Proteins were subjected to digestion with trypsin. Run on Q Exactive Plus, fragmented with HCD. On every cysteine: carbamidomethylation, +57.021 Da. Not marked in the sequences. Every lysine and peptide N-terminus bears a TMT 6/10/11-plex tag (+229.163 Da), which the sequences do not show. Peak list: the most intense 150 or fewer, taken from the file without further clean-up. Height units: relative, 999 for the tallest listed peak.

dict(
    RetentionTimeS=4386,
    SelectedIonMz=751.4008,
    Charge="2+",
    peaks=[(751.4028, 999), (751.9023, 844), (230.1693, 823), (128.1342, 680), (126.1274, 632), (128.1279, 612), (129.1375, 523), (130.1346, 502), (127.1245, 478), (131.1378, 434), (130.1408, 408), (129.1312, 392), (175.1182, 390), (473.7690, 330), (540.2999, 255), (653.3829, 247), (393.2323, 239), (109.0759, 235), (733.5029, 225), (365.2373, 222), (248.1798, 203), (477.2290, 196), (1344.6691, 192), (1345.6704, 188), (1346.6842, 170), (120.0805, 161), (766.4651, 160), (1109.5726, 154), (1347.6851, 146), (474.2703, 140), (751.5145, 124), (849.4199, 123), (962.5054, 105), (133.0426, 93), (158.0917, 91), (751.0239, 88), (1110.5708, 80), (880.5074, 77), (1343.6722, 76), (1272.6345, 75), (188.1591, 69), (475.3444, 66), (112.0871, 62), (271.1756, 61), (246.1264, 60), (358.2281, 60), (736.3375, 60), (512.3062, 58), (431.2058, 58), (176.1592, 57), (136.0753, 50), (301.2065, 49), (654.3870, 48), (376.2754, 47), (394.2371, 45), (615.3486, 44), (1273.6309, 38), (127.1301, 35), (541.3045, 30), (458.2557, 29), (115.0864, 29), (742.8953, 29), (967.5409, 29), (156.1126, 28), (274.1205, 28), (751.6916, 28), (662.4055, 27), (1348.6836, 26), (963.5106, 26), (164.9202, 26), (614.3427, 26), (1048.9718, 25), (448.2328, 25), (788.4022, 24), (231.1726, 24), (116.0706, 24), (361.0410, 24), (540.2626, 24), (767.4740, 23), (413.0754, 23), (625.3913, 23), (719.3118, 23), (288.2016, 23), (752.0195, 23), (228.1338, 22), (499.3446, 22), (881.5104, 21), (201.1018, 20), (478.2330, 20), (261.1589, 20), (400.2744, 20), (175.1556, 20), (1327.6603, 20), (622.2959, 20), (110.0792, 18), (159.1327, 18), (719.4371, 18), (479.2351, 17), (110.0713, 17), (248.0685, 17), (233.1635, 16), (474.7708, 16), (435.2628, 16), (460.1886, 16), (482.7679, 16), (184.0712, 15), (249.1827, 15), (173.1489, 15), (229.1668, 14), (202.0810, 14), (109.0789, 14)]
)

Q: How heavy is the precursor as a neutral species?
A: The expression (m/z − 1.00728) × 2 evaluates to 1500.787 Da.

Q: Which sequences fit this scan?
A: YFILNSSCLR
Est. probability: 99%

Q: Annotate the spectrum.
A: 751.40 [parent++], 751.90 [parent++ isotope], 230.17 [cleaved tag], 128.13 [tag reporter], 126.13 [tag reporter], 128.13 [tag reporter], 129.14 [tag reporter], 130.13 [tag reporter], 127.12 [tag reporter], 131.14 [tag reporter], 130.14 [tag reporter], 129.13 [tag reporter], 175.12 [y1+], 540.30 [b2+], 653.38 [b3+], 393.23 [b1+], 365.24 [a1+], 120.08 [imm(F)], 766.47 [b4+], 1109.57 [y9+], 849.42 [y7+], 962.51 [y8+], 133.04 [imm(C(cam))], 158.09 [y1-NH3+], 1110.57 [y9+ isotope], 880.51 [b5+], 112.09 [imm(R-NH3)], 271.18 [y2-NH3+], 246.13 [int. CL-CO], 736.34 [y6+], 512.31 [a2+], 431.21 [y3-NH3+], 136.08 [imm(Y)], 654.39 [b3+ isotope], 394.24 [b1+ isotope], 127.13 [tag reporter], 541.30 [b2+ isotope], 742.90 [parent-NH3++], 967.54 [b6+], 274.12 [int. CL], 963.51 [y8+ isotope], 448.23 [y3+], 231.17 [cleaved tag isotope], 767.47 [b4+ isotope], 625.39 [a3+], 719.31 [y6-NH3+], 288.20 [y2+], 228.13 [int. LN], 881.51 [b5+ isotope], 261.16 [int. FI], 622.30 [y5+], 248.07 [int. SC], 233.16 [int. FI-CO], 184.07 [int. NS-H2O], 202.08 [int. NS]

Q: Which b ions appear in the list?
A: b1, b2, b3, b4, b5 and b6.

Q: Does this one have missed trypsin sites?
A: It has none.

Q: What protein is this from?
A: Arf-GAP with Rho-GAP domain, ANK repeat and PH domain-containing protein 1 (Arap1, Q4LDD4), residues 1305 to 1314.

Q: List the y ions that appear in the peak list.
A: y1, y2, y3, y5, y6, y7, y8 and y9.